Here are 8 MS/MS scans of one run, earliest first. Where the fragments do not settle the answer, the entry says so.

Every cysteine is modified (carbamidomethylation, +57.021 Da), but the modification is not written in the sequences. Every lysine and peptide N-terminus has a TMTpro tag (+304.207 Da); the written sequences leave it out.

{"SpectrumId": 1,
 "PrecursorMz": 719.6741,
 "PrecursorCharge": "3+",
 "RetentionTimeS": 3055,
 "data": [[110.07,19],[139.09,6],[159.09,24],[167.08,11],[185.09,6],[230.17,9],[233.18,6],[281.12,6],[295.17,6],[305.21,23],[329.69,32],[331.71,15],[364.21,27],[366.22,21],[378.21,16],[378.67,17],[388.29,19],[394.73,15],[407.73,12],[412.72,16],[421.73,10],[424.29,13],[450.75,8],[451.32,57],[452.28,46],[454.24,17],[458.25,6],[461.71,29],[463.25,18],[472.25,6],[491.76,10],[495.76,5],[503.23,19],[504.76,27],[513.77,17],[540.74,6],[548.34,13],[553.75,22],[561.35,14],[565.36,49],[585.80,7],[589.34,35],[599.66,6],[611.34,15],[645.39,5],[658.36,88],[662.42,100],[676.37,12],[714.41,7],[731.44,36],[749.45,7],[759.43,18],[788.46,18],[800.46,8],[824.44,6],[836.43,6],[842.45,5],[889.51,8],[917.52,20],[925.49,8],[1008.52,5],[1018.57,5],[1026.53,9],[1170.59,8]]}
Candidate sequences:
1. FHS(ph)PSTTWS(ph)PNK [strong, 95%]
Formula: C79[13C]14H141N19[15N]4O31P2
Bond coverage: 6 of 11
Taxon: Homo sapiens
Neutral mass: 2156.000 Da
Annotation:
m/z 110.07: imm H
m/z 159.09: imm W
m/z 167.08: internal-PS-H2O
m/z 185.09: internal-PS
m/z 295.17: b_2^2
m/z 305.21: cleaved tag
m/z 329.69: b_3-H3PO4^2
m/z 331.71: y_3^2
m/z 366.22: y_4-H3PO4^2
m/z 378.21: b_4-H3PO4^2
m/z 378.67: b_3^2
m/z 421.73: b_5-H3PO4^2
m/z 424.29: a_1
m/z 451.32: y_1
m/z 452.28: b_1
m/z 461.71: b_5-H2O^2
m/z 472.25: b_6-H3PO4^2
m/z 548.34: y_2-NH3
m/z 561.35: a_2
m/z 565.36: y_2
m/z 589.34: b_2
m/z 645.39: y_3-NH3
m/z 658.36: b_3-H3PO4
m/z 662.42: y_3
m/z 731.44: y_4-H3PO4
m/z 842.45: b_5-H3PO4
m/z 917.52: y_5-H3PO4
m/z 1018.57: y_6-H3PO4

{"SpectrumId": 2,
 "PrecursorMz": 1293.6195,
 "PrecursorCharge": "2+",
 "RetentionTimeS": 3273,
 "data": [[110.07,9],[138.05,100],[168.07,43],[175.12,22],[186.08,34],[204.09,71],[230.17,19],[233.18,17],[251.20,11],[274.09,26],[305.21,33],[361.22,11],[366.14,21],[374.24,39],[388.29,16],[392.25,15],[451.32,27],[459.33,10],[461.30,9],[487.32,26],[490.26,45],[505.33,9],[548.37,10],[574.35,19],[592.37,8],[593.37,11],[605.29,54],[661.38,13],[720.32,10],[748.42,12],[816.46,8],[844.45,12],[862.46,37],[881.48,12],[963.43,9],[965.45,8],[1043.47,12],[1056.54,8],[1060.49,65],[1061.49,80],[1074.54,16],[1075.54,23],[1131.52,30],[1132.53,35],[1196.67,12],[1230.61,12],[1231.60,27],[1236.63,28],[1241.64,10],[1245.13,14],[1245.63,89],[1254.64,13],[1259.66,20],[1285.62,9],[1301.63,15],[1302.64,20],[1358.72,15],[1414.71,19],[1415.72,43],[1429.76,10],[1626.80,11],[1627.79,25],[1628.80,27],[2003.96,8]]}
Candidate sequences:
1. SISS(ph)SNPDLAVAPGSVDDEVSR [weak, 50%]
2. SISSS(ph)NPDLAVAPGSVDDEVSR [weak, 40%]
3. SIS(ph)SSNPDLAVAPGSVDDEVSR [very weak, 10%]
The peaks do not settle the modification site.
Taxon: Homo sapiens
Neutral mass: 2585.224 Da
Annotation under the best match:
m/z 175.12: y_1
m/z 305.21: cleaved tag
m/z 361.22: y_3
m/z 392.25: b_1
m/z 487.32: b_2-H2O
m/z 490.26: y_4
m/z 505.33: b_2
m/z 574.35: b_3-H2O
m/z 592.37: b_3
m/z 605.29: y_5
m/z 661.38: b_4-H3PO4
m/z 720.32: y_6
m/z 748.42: b_5-H3PO4
m/z 862.46: b_6-H3PO4
m/z 963.43: y_9
m/z 1043.47: y_10-NH3
m/z 1060.49: y_10
m/z 1061.49: y_10+i
m/z 1074.54: b_8-H3PO4
m/z 1131.52: y_11
m/z 1132.53: y_11+i
m/z 1230.61: y_12
m/z 1301.63: y_13
m/z 1302.64: y_13+i
m/z 1414.71: y_14
m/z 1626.80: y_16

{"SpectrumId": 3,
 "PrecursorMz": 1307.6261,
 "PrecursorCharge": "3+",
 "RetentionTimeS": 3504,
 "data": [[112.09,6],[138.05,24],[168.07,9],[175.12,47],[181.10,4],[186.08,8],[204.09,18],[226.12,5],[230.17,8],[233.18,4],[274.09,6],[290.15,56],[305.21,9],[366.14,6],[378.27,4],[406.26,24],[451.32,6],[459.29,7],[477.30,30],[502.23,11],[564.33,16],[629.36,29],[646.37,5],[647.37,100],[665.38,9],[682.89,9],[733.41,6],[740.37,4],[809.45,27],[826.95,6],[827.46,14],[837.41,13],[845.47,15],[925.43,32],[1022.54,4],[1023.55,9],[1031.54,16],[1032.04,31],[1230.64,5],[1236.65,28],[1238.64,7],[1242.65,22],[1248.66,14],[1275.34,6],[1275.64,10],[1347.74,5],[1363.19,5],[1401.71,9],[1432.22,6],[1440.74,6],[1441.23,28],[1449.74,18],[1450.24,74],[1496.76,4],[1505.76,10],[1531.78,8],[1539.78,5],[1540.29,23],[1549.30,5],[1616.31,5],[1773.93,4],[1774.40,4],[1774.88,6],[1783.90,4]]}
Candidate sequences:
1. TAST(ph)PT(ph)PPQTGGGLEPQANGETPQVAVIVRPDDR [weak, 50%]
2. TASTPT(ph)PPQT(ph)GGGLEPQANGETPQVAVIVRPDDR [very weak, 20%]
3. TAST(ph)PTPPQT(ph)GGGLEPQANGETPQVAVIVRPDDR [very weak, 15%]
The peaks do not settle the modification site.
Taxon: Homo sapiens
Neutral mass: 3919.856 Da
Annotation under the best match:
m/z 112.09: imm R-NH3
m/z 175.12: y_1
m/z 226.12: internal-PQ
m/z 290.15: y_2
m/z 305.21: cleaved tag
m/z 378.27: a_1
m/z 406.26: b_1
m/z 459.29: b_2-H2O
m/z 477.30: b_2
m/z 502.23: y_4
m/z 564.33: b_3
m/z 647.37: b_4-H3PO4
m/z 682.89: y_12^2
m/z 733.41: y_13^2
m/z 740.37: y_6-NH3
m/z 925.43: b_6-H3PO4
m/z 1022.54: y_19-H2O^2
m/z 1023.55: y_9-NH3
m/z 1031.54: y_19^2
m/z 1032.04: y_19^2+i
m/z 1347.74: y_12-NH3
m/z 1440.74: y_28-H2O^2
m/z 1441.23: y_28-NH3^2
m/z 1449.74: y_28^2
m/z 1539.78: y_30-H3PO4^2

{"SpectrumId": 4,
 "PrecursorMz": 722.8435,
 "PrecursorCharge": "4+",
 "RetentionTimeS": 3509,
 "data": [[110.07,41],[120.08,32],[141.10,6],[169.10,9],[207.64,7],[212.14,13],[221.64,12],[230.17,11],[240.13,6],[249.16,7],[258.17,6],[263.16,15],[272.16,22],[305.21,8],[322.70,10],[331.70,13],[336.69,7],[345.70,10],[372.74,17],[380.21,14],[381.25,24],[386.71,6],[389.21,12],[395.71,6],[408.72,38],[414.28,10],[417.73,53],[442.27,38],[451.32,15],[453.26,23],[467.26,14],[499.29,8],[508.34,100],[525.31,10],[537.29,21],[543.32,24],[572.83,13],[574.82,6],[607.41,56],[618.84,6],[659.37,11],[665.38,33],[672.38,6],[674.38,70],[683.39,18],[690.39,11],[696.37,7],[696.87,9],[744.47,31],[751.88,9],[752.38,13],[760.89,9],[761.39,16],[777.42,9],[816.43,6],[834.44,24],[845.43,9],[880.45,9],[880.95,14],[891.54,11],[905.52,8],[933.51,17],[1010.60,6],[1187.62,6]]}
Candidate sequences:
1. HTFSGVAS(ph)VES(ph)SSGEAFHVGK [weak, 40%]
2. HTFSGVAS(ph)VESS(ph)SGEAFHVGK [very weak, 35%]
3. HTFSGVAS(ph)VESSS(ph)GEAFHVGK [very weak, 25%]
The peaks do not settle the modification site.
Taxon: Bos taurus
Neutral mass: 2887.345 Da
Annotation under the best match:
m/z 110.07: imm H
m/z 120.08: imm F
m/z 221.64: b_1^2
m/z 263.16: b_2-H2O^2
m/z 272.16: b_2^2
m/z 305.21: cleaved tag
m/z 336.69: b_3-H2O^2
m/z 345.70: b_3^2
m/z 372.74: y_4^2
m/z 380.21: b_4-H2O^2
m/z 389.21: b_4^2
m/z 408.72: b_5-H2O^2
m/z 414.28: a_1
m/z 417.73: b_5^2
m/z 442.27: b_1
m/z 451.32: y_1
m/z 467.26: b_6^2
m/z 508.34: y_2
m/z 525.31: b_2-H2O
m/z 537.29: b_8-H3PO4^2
m/z 543.32: b_2
m/z 574.82: y_8^2
m/z 607.41: y_3
m/z 672.38: b_3-H2O
m/z 690.39: b_3
m/z 696.37: y_11-H3PO4^2
m/z 696.87: y_11-H3PO4^2+i
m/z 744.47: y_4
m/z 760.89: y_12-H3PO4^2
m/z 761.39: y_12-H3PO4^2+i
m/z 777.42: b_4
m/z 816.43: b_5-H2O
m/z 834.44: b_5
m/z 891.54: y_5
m/z 905.52: a_6
m/z 933.51: b_6

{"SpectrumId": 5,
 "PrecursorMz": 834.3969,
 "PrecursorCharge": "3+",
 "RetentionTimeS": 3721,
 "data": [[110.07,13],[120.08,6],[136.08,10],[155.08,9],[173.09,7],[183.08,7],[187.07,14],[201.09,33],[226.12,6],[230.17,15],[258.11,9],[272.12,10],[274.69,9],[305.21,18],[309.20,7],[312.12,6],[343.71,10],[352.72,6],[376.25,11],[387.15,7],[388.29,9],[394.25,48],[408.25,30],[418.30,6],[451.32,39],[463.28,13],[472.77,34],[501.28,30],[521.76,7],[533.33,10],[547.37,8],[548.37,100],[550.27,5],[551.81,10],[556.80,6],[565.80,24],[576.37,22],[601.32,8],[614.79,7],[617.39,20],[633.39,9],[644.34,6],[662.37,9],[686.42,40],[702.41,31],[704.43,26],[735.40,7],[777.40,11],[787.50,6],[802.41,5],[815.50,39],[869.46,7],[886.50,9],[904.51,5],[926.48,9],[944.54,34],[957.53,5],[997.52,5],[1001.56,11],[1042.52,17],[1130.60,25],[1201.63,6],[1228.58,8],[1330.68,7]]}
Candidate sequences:
1. ASLGS(ph)LEGEAEAEASS(ph)PK [very strong, 98%]
Formula: C87[13C]14H169N21[15N]4O43P2
Bond coverage: 9 of 17
Taxon: Homo sapiens
Neutral mass: 2500.169 Da
Annotation:
m/z 173.09: internal-EA-CO
m/z 183.08: internal-EA-H2O
m/z 187.07: internal-EG
m/z 201.09: internal-EA
m/z 258.11: internal-GEA
m/z 272.12: internal-AEA
m/z 274.69: y_2^2
m/z 305.21: cleaved tag
m/z 309.20: y_3-H3PO4^2
m/z 352.72: y_4-H3PO4^2
m/z 376.25: b_1
m/z 387.15: internal-EGEA
m/z 451.32: y_1
m/z 463.28: b_2
m/z 548.37: y_2
m/z 576.37: b_3
m/z 617.39: y_3-H3PO4
m/z 633.39: b_4
m/z 702.41: b_5-H3PO4
m/z 704.43: y_4-H3PO4
m/z 802.41: y_4
m/z 815.50: b_6-H3PO4
m/z 904.51: y_6-H3PO4
m/z 944.54: b_7-H3PO4
m/z 1001.56: b_8-H3PO4
m/z 1042.52: b_7
m/z 1130.60: b_9-H3PO4
m/z 1201.63: b_10-H3PO4
m/z 1228.58: b_9
m/z 1330.68: b_11-H3PO4

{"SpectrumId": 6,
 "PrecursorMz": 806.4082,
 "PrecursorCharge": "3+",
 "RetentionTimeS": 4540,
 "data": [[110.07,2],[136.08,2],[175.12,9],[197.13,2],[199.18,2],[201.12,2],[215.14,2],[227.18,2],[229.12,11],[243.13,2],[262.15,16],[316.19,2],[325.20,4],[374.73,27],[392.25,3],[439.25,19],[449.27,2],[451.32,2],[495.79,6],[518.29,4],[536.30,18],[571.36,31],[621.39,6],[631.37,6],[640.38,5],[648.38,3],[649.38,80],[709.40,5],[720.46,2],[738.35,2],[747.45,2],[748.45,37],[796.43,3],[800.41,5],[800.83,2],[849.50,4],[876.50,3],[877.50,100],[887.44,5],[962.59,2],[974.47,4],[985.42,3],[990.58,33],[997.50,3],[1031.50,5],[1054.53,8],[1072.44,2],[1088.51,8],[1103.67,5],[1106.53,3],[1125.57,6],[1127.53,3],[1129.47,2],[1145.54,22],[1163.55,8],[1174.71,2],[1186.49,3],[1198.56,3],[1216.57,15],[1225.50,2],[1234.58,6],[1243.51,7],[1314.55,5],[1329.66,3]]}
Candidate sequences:
1. SGSIVELIAGGGSSCS(ph)PVLSR [very strong, 99%]
Formula: C92[13C]7H171N26[15N]2O37PS
Bond coverage: 17 of 20
Taxon: Homo sapiens
Neutral mass: 2416.203 Da
Annotation:
m/z 175.12: y_1
m/z 197.13: internal-PV
m/z 199.18: internal-LI-CO
m/z 201.12: internal-SI
m/z 215.14: internal-EL-CO
m/z 227.18: internal-LI
m/z 229.12: internal-VE
m/z 243.13: internal-EL
m/z 262.15: y_2
m/z 392.25: b_1
m/z 449.27: b_2
m/z 518.29: b_3-H2O
m/z 536.30: b_3
m/z 571.36: y_5
m/z 621.39: a_4
m/z 631.37: b_4-H2O
m/z 640.38: y_6-H3PO4
m/z 649.38: b_4
m/z 720.46: a_5
m/z 738.35: y_6
m/z 748.45: b_5
m/z 800.41: p-H2O^3
m/z 849.50: a_6
m/z 877.50: b_6
m/z 887.44: y_8-H3PO4
m/z 962.59: a_7
m/z 974.47: y_9-H3PO4
m/z 985.42: y_8
m/z 990.58: b_7
m/z 1031.50: y_10-H3PO4
m/z 1072.44: y_9
m/z 1088.51: y_11-H3PO4
m/z 1103.67: b_8
m/z 1129.47: y_10
m/z 1145.54: y_12-H3PO4
m/z 1174.71: b_9
m/z 1186.49: y_11
m/z 1216.57: y_13-H3PO4
m/z 1225.50: y_12-H2O
m/z 1243.51: y_12
m/z 1314.55: y_13
m/z 1329.66: y_14-H3PO4

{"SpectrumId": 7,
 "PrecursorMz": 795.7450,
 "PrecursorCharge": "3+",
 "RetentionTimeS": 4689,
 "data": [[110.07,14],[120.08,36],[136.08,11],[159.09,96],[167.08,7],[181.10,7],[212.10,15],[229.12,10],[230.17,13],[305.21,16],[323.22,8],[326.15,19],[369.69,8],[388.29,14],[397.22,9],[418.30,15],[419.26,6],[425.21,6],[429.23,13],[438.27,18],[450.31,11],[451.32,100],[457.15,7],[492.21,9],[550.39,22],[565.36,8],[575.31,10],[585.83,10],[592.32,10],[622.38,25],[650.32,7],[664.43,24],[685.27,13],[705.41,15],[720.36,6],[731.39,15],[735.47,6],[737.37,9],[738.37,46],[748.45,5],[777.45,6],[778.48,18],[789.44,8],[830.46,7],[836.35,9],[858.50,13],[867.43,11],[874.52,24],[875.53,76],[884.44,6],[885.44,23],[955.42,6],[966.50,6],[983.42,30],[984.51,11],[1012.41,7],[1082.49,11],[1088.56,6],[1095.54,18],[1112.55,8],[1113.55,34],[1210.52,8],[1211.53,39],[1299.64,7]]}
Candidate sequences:
1. NSS(ph)YFVEWIPNNVK [weak, 50%]
2. NS(ph)SYFVEWIPNNVK [weak, 50%]
The peaks do not settle the modification site.
Neutral mass: 2384.213 Da
Annotation under the best match:
m/z 120.08: imm F
m/z 136.08: imm Y
m/z 159.09: imm W
m/z 212.10: internal-PN
m/z 229.12: internal-VE
m/z 305.21: cleaved tag
m/z 326.15: internal-PNN
m/z 419.26: b_1
m/z 425.21: internal-PNNV
m/z 438.27: y_5^2
m/z 451.32: y_1
m/z 550.39: y_2
m/z 575.31: b_3-H3PO4
m/z 664.43: y_3
m/z 738.37: b_4-H3PO4
m/z 778.48: y_4
m/z 836.35: b_4
m/z 858.50: y_5-NH3
m/z 875.53: y_5
m/z 885.44: b_5-H3PO4
m/z 955.42: a_5
m/z 983.42: b_5
m/z 984.51: b_6-H3PO4
m/z 1082.49: b_6
m/z 1113.55: b_7-H3PO4
m/z 1211.53: b_7
m/z 1299.64: b_8-H3PO4

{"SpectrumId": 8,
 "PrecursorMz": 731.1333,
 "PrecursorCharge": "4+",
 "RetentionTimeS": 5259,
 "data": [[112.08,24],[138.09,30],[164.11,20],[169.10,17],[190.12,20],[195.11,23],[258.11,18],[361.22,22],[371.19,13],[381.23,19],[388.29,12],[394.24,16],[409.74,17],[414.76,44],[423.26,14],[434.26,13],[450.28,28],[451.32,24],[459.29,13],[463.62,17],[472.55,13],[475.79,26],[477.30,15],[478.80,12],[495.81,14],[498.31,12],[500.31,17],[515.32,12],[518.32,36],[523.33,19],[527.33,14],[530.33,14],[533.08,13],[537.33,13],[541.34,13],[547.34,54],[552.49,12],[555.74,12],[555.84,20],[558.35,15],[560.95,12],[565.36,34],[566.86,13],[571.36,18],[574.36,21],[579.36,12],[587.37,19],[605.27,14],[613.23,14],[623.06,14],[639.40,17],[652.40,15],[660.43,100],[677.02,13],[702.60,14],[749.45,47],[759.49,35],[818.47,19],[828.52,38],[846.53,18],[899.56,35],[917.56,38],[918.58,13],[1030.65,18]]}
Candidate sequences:
1. ELLVSALQELESSTSNS(ph)PSNK [strong, 95%]
Formula: C109[13C]14H208N27[15N]4O47P
Bond coverage: 11 of 20
Taxon: Homo sapiens
Neutral mass: 2920.504 Da
Annotation:
m/z 371.19: internal-LQE
m/z 409.74: y_5-H3PO4^2
m/z 434.26: b_1
m/z 451.32: y_1
m/z 547.34: b_2
m/z 565.36: y_2
m/z 652.40: y_3
m/z 660.43: b_3
m/z 749.45: y_4
m/z 759.49: b_4
m/z 818.47: y_5-H3PO4
m/z 828.52: b_5-H2O
m/z 846.53: b_5
m/z 899.56: b_6-H2O
m/z 917.56: b_6
m/z 1030.65: b_7

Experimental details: Sample: Homo sapiens. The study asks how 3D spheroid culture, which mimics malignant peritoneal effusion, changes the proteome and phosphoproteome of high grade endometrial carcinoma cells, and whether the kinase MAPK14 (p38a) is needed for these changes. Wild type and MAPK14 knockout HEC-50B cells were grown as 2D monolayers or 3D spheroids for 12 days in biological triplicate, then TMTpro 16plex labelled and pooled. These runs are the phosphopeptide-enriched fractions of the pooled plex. Protease: trypsin. Acquired on Orbitrap Exploris 480 with HCD.